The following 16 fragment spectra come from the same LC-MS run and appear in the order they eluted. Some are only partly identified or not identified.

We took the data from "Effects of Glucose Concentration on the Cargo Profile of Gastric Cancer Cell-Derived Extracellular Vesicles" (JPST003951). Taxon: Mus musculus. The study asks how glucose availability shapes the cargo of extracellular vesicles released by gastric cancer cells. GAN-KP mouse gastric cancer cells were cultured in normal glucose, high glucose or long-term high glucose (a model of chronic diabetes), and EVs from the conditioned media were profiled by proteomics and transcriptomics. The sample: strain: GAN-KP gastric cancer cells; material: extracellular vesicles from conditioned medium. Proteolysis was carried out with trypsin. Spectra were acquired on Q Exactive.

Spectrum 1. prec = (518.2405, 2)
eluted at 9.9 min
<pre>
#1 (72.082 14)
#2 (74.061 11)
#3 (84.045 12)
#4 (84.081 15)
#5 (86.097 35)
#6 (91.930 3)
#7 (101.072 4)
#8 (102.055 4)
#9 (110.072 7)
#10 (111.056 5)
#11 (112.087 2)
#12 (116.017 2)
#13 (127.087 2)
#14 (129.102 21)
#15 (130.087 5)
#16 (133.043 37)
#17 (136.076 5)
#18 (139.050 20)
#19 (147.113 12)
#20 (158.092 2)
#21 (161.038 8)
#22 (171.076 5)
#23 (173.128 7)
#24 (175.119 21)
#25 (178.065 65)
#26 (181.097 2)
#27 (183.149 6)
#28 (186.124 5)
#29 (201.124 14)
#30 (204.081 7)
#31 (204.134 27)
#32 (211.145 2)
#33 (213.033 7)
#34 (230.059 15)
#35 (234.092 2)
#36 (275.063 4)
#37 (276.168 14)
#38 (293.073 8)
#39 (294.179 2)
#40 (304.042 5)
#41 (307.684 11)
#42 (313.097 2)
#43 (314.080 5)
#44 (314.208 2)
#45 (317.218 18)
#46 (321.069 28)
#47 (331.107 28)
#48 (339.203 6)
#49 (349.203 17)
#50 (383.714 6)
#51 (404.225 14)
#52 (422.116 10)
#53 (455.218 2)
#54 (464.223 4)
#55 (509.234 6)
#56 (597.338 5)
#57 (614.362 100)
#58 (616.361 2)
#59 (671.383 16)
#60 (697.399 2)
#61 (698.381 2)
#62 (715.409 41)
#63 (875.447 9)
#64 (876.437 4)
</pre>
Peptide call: C[Carbamidomethyl]C[Carbamidomethyl]TPLQTR
Assignment confidence: firm
Explained intensity: 52% | Cleavages seen: 6 of 7 | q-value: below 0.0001
Assigned peaks: 614.362 -> y5, 715.409 -> y6, 133.043 -> a1, 86.097 -> Imm-L/I, 321.069 -> b2, 175.119 -> y1, 349.203 -> y6-18(2+), 404.225 -> y3, 276.168 -> y2, 84.045 -> Imm-Q-17, 74.061 -> Imm-T, 307.684 -> y5(2+), 422.116 -> b3, 875.447 -> y7, 293.073 -> a2, 183.149 -> int PL-28, 339.203 -> int PLQ, 509.234 -> precursor-18(2+), 597.338 -> y5-17, 101.072 -> Imm-Q, 211.145 -> int PL, 697.399 -> y6-18, 158.092 -> y1-17, 112.087 -> Imm-R-17, 698.381 -> y6-17

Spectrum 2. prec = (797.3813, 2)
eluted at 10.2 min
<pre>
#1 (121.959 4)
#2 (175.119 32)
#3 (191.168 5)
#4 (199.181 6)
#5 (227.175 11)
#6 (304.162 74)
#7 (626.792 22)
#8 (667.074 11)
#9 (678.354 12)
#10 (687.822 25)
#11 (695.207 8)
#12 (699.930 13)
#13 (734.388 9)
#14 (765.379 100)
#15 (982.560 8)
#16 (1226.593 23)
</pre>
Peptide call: LLVSM[Oxidation]C[Carbamidomethyl]QGNRDER
Assignment confidence: good
Explained intensity: 68% | Cleavages seen: 3 of 12 | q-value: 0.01
Assigned peaks: 765.379 -> precursor-64(2+), 304.162 -> y2, 175.119 -> y1, 1226.593 -> b11-64, 227.175 -> b2, 199.181 -> a2

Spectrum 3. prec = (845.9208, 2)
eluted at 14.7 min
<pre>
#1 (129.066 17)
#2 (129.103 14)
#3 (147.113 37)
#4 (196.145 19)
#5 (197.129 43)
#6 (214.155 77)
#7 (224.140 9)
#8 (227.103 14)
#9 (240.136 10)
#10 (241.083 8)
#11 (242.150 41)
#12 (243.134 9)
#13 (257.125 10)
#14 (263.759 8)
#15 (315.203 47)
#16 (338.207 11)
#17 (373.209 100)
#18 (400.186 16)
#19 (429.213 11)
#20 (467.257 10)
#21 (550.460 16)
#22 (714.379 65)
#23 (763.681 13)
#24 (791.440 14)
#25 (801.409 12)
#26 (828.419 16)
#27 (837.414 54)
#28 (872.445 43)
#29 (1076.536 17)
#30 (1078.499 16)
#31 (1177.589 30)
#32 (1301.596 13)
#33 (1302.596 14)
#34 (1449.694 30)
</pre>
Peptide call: QILEENYGQKDPEK
Assignment confidence: good
Explained intensity: 53% | Cleavages seen: 4 of 13 | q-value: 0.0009
Assigned peaks: 373.209 -> y3, 214.155 -> a2, 837.414 -> precursor-17(2+), 242.150 -> b2, 147.113 -> y1, 1449.694 -> y12, 129.103 -> y1-18, 227.103 -> int PE, 1302.596 -> b11-17 13C, 1301.596 -> b11-17, 801.409 -> y7, 429.213 -> int GQKD, 338.207 -> b3-17, 467.257 -> b4-17, 243.134 -> int LE, 224.140 -> b2-18

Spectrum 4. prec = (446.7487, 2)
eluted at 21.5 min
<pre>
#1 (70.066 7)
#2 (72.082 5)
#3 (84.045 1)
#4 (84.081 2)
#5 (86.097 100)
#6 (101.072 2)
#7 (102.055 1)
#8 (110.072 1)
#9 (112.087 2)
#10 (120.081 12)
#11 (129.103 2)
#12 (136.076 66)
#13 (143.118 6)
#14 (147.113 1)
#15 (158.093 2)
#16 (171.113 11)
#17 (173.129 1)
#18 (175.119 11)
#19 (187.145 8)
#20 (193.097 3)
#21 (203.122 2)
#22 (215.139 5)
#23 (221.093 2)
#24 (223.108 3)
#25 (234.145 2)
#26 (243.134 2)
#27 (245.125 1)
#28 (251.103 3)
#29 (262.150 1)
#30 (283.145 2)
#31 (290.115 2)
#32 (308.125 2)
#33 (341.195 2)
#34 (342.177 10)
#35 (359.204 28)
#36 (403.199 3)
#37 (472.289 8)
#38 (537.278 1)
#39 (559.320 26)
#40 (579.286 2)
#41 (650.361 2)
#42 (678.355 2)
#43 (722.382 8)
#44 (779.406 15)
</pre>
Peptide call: LGYSIPSR
Assignment confidence: firm
Explained intensity: 85% | Cleavages seen: 7 of 7 | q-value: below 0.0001
Assigned peaks: 86.097 -> Imm-L/I, 136.076 -> Imm-Y, 359.204 -> y3, 559.320 -> y5, 779.406 -> y7, 175.119 -> y1, 171.113 -> b2, 342.177 -> y3-17, 722.382 -> y6, 472.289 -> y4, 70.066 -> Imm-P, 143.118 -> a2, 403.199 -> b4-18, 251.103 -> int YS, 223.108 -> int YS-28, 193.097 -> int GY-28, 290.115 -> int GYS-18, 308.125 -> int GYS, 341.195 -> y3-18, 112.087 -> Imm-R-17, 158.093 -> y1-17, 221.093 -> int GY, 245.125 -> y2-17, 262.150 -> y2

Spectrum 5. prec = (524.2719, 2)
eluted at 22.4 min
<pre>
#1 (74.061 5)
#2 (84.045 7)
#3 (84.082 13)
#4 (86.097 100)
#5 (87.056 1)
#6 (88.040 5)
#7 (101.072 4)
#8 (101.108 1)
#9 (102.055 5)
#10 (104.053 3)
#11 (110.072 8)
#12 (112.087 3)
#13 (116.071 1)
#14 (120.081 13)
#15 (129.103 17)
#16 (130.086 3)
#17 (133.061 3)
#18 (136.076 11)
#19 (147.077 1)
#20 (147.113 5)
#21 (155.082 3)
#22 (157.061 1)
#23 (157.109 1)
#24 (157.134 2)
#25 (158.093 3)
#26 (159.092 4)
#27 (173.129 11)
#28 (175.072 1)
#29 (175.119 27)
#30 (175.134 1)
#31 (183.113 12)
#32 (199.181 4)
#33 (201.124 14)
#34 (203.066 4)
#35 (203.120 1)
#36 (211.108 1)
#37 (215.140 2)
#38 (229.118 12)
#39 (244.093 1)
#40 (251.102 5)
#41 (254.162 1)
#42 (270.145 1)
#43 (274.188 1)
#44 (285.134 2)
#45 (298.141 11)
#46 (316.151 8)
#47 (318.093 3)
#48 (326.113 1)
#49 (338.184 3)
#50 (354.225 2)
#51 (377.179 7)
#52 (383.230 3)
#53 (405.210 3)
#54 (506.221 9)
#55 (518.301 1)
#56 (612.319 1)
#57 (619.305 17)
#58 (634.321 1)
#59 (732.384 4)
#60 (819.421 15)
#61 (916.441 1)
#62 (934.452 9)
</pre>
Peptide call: IDSLLESDR
Assignment confidence: firm
Explained intensity: 62% | Cleavages seen: 7 of 8 | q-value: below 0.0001
Assigned peaks: 86.097 -> Imm-L/I, 175.119 -> y1, 619.305 -> y5, 819.421 -> y7, 201.124 -> a2, 229.118 -> b2, 298.141 -> b3-18, 506.221 -> y4, 934.452 -> y8, 316.151 -> b3, 84.045 -> Imm-E-18, 377.179 -> y3, 88.040 -> Imm-D, 102.055 -> Imm-E, 203.066 -> int DS, 732.384 -> y6, 112.087 -> Imm-R-17, 158.093 -> y1-17, 211.108 -> b2-18, 175.072 -> int DS-28, 157.109 -> y1-18, 916.441 -> y8-18

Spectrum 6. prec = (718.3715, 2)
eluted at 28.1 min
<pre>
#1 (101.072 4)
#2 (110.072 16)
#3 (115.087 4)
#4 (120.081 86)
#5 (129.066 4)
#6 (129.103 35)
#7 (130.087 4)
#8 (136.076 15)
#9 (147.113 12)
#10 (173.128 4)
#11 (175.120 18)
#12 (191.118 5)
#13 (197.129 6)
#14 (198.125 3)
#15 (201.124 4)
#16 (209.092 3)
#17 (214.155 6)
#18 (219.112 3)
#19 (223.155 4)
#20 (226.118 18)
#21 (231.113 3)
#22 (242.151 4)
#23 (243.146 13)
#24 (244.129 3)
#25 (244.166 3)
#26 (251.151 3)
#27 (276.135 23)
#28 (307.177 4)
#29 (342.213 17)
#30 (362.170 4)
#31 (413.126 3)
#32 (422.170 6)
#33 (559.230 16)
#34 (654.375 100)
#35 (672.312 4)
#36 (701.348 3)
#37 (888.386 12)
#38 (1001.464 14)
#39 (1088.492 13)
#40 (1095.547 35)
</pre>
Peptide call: no peptide assigned

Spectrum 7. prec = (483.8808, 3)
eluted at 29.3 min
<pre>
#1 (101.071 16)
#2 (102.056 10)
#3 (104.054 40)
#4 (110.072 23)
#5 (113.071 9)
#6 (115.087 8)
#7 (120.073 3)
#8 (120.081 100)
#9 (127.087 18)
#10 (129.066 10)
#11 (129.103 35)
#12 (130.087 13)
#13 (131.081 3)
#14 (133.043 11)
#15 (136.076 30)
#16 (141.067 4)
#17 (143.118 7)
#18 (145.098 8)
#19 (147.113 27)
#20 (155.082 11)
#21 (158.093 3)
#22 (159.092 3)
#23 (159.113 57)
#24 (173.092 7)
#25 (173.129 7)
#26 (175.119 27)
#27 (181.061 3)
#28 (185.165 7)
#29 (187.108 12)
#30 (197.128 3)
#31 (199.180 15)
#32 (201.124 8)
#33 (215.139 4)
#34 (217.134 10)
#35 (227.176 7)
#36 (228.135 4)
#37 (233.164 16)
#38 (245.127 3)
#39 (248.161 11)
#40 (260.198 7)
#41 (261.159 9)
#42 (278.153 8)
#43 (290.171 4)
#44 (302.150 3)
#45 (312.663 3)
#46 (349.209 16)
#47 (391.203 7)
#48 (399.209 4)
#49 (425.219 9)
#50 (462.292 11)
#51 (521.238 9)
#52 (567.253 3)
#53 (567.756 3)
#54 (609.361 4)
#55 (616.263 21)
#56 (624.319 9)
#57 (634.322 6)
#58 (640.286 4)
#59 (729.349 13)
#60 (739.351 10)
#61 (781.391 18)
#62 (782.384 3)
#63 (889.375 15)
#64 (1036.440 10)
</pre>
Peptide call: AGMGPFC[Carbamidomethyl]LGC[Carbamidomethyl]SHR
Assignment confidence: firm
Explained intensity: 38% | Cleavages seen: 8 of 12 | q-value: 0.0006
Assigned peaks: 120.081 -> Imm-F, 104.054 -> Imm-M, 175.119 -> y1, 110.072 -> Imm-H, 616.263 -> y5, 101.071 -> a2, 889.375 -> y7, 729.349 -> y6, 133.043 -> Imm-C(cam), 129.066 -> b2, 1036.440 -> y8, 399.209 -> y3, 158.093 -> y1-17, 567.756 -> y9(2+) 13C, 302.150 -> int GPF, 567.253 -> y9(2+)

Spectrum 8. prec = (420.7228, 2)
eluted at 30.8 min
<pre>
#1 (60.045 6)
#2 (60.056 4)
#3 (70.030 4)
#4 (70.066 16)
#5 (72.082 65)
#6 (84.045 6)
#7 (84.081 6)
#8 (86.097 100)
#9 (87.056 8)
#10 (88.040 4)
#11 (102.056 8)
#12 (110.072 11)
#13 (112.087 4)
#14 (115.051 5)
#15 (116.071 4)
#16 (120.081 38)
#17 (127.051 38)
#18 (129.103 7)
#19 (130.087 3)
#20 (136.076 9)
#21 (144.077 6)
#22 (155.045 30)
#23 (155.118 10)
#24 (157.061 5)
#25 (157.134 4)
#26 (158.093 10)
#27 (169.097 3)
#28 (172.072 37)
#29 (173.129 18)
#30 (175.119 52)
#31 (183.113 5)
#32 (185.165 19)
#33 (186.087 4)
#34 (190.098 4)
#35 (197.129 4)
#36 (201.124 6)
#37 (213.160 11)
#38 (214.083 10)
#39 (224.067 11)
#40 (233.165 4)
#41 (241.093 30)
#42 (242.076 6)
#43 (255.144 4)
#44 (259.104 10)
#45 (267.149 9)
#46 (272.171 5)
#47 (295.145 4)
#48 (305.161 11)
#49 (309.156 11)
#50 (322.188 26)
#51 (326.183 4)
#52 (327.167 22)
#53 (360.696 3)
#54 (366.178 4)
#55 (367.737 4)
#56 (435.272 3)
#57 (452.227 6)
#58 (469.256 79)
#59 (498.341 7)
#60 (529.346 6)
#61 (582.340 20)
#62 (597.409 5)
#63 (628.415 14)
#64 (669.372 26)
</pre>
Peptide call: GNSLFFR
Assignment confidence: fair
Assigned peaks: 86.097 -> Imm-L/I, 469.256 -> y3, 175.119 -> y1, 120.081 -> Imm-F, 172.072 -> b2, 241.093 -> b3-18, 155.045 -> b2-17, 669.372 -> y5, 322.188 -> y2, 582.340 -> y4, 173.129 -> int SL-28, 305.161 -> y2-17, 158.093 -> y1-17, 259.104 -> b3, 267.149 -> int FF-28, 87.056 -> Imm-N, 242.076 -> b3-17, 201.124 -> int SL, 144.077 -> a2, 60.045 -> Imm-S, 452.227 -> y3-17, 183.113 -> int SL-18, 112.087 -> Imm-R-17, 326.183 -> y5-18(2+), 295.145 -> int FF

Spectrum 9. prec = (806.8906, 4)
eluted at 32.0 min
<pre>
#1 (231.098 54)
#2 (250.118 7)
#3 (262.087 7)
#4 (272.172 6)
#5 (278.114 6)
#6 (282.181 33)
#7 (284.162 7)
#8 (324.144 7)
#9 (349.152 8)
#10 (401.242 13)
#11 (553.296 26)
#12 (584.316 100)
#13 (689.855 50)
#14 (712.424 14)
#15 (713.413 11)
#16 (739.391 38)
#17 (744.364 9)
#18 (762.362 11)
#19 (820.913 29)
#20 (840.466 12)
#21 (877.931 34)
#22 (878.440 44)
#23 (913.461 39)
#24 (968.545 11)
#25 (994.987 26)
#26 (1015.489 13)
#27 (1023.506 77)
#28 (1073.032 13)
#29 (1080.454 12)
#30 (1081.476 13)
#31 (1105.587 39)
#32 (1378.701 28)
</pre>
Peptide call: no peptide assigned

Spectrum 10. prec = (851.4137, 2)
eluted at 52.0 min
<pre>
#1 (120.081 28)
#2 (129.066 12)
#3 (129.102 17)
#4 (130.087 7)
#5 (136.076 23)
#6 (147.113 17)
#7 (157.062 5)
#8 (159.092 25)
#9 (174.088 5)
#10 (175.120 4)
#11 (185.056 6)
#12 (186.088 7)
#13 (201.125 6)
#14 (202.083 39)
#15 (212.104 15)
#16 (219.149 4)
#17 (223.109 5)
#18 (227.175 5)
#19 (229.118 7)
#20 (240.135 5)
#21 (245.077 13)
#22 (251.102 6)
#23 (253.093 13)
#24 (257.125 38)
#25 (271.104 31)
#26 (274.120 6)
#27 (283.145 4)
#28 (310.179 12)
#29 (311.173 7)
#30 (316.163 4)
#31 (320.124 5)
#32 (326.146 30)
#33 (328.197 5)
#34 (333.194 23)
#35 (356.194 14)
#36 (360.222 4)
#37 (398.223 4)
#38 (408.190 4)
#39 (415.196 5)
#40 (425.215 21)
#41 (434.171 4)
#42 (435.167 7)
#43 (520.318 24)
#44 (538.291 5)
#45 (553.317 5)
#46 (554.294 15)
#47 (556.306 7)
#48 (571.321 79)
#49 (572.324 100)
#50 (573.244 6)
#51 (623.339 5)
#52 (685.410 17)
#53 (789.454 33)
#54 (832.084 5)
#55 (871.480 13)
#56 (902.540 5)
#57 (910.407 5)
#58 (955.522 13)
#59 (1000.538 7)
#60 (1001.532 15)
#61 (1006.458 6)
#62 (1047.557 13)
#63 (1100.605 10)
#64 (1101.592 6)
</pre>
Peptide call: no peptide assigned

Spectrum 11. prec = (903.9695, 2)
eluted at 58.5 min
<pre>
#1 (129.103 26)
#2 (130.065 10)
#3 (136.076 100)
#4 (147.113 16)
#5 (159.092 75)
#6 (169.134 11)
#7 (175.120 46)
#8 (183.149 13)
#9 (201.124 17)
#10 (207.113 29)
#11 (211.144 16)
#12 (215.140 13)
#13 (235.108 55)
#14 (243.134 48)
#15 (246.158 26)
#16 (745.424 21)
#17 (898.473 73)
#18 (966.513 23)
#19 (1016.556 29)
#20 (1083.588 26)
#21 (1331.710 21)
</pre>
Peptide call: none found

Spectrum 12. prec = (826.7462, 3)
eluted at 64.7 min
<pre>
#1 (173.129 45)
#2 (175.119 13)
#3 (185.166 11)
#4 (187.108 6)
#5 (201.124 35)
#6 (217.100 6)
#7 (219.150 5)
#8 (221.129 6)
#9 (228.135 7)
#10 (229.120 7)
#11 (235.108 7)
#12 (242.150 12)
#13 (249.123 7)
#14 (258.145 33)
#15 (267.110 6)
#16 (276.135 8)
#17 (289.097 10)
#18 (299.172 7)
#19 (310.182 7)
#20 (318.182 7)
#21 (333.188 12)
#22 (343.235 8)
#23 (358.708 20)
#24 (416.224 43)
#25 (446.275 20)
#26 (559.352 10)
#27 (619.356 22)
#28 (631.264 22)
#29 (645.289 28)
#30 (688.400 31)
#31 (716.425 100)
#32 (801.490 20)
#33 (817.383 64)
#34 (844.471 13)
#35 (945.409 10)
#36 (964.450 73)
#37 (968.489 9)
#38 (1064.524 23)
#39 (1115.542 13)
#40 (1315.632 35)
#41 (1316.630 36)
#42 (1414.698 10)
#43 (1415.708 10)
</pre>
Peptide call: SLGISPFHEFAEVVFTANDSGPR as its M+1 isotope
Assignment confidence: good
Explained intensity: 54% | Cleavages seen: 11 of 22
Assigned peaks: 964.450 -> y9, 817.383 -> y8, 173.129 -> a2, 416.224 -> y4, 1316.630 -> b12 13C, 1315.632 -> b12, 201.124 -> b2, 258.145 -> b3, 645.289 -> y6, 175.119 -> y1, 1115.542 -> b10, 1415.708 -> b13 13C, 1414.698 -> b13, 968.489 -> b9, 249.123 -> int FT, 229.120 -> int EV, 267.110 -> int HE, 221.129 -> int FT-28

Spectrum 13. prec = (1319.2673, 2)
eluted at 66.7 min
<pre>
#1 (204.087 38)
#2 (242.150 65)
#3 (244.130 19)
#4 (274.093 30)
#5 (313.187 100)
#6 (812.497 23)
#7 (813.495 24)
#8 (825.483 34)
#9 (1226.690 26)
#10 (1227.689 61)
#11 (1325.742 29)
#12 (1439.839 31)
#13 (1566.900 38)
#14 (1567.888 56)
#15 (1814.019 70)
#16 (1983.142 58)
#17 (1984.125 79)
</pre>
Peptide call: LQAVDKGLFVQLVQANTPASLVGLR
Assignment confidence: good
Explained intensity: 50% | Cleavages seen: 7 of 24 | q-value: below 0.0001
Assigned peaks: 313.187 -> b3, 242.150 -> b2, 1983.142 -> y19, 1566.900 -> y15, 825.483 -> b8, 1226.690 -> y12, 813.495 -> y8 13C, 812.497 -> y8, 244.130 -> int DK

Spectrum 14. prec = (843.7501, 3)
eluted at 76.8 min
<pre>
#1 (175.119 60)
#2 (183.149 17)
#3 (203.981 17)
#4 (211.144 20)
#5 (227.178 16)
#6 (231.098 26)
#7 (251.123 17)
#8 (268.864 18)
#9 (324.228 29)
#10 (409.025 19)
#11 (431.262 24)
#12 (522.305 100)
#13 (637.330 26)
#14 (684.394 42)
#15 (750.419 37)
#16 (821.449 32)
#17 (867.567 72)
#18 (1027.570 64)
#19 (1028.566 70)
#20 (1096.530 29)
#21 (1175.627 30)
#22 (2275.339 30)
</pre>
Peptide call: SRPVMILTEFMENC[Carbamidomethyl]ALDSFLR
Assignment confidence: good
Explained intensity: 59% | Cleavages seen: 7 of 20 | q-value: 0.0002
Assigned peaks: 522.305 -> y4, 1028.566 -> b9 13C, 1027.570 -> b9, 175.119 -> y1, 684.394 -> b6, 750.419 -> y6, 821.449 -> y7, 637.330 -> y5, 231.098 -> int TE, 227.178 -> int IL

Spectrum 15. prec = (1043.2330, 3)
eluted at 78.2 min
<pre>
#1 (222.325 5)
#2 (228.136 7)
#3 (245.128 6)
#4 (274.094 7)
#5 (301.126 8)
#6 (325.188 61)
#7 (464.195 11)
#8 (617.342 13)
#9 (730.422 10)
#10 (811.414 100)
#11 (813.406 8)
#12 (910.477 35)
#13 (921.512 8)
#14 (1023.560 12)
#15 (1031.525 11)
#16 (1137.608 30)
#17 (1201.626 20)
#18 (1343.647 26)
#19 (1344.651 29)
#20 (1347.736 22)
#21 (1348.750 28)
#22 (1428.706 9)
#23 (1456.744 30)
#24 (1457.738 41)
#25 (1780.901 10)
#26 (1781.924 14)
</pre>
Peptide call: LLETIDVHSGYDIPLNPLNLVPFYTGAR
Assignment confidence: good
Explained intensity: 82% | Cleavages seen: 8 of 27 | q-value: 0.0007
Assigned peaks: 811.414 -> y7, 325.188 -> int PLN, 1457.738 -> b13 13C, 910.477 -> y8, 1456.744 -> b13, 1137.608 -> y10, 1344.651 -> b12 13C, 1348.750 -> y12 13C, 1343.647 -> b12, 1347.736 -> y12, 617.342 -> y11-17(2+), 1023.560 -> y9, 1780.901 -> b16, 921.512 -> b8, 228.136 -> int LN, 245.128 -> int PF

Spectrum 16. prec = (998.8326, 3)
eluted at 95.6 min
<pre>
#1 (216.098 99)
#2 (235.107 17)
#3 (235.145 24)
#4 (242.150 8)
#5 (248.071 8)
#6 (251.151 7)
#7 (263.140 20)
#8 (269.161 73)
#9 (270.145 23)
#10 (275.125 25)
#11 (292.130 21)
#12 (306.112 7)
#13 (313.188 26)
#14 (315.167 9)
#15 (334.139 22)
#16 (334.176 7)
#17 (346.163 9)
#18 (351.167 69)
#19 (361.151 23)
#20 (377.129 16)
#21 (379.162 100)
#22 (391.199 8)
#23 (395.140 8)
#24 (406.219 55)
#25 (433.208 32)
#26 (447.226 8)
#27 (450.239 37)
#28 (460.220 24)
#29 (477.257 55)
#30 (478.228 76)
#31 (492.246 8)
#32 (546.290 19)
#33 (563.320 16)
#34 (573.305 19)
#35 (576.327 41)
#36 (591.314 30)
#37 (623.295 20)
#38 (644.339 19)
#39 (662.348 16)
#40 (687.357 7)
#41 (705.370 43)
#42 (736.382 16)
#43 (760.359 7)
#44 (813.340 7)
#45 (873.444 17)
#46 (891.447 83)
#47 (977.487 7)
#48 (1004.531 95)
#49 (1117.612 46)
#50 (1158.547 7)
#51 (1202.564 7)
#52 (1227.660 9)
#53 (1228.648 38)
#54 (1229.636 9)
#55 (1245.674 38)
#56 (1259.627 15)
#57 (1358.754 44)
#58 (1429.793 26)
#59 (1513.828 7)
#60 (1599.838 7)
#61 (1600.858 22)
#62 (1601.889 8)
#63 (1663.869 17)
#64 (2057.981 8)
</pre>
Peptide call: SGAYVLAQFSC[Carbamidomethyl]FSM[Oxidation]ALQILWEVAHHL
Assignment confidence: firm
Explained intensity: 83% | Cleavages seen: 18 of 25 | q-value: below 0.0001
Assigned peaks: 379.162 -> b4, 216.098 -> b3, 1004.531 -> y8, 891.447 -> y7, 478.228 -> b5, 269.161 -> y2, 351.167 -> a4, 477.257 -> y4, 406.219 -> y3, 1117.612 -> y9, 1358.754 -> y11, 705.370 -> y6, 576.327 -> y5, 1228.648 -> y10-17, 1245.674 -> y10, 591.314 -> b6, 1429.793 -> y12, 313.188 -> int LAQ, 275.125 -> int HH, 460.220 -> b5-18, 235.145 -> int YV-28, 361.151 -> b4-18, 292.130 -> int GAY, 263.140 -> int YV, 573.305 -> b6-18, 644.339 -> b7-18, 1663.869 -> y14, 235.107 -> int AY, 873.444 -> y7-18, 662.348 -> b7, 563.320 -> a6, 377.129 -> int FSC[Carbamidomethyl]-18, 1227.660 -> y10-18, 346.163 -> int AHH, 242.150 -> int LQ, 395.140 -> int FSC[Carbamidomethyl], 2057.981 -> y17, 248.071 -> int SC[Carbamidomethyl], 391.199 -> int GAYV, 687.357 -> y6-18, 251.151 -> y2-18, 1158.547 -> y19-17(2+), 977.487 -> precursor-64(3+), 306.112 -> int SM[Oxidation]A, 334.176 -> int AYV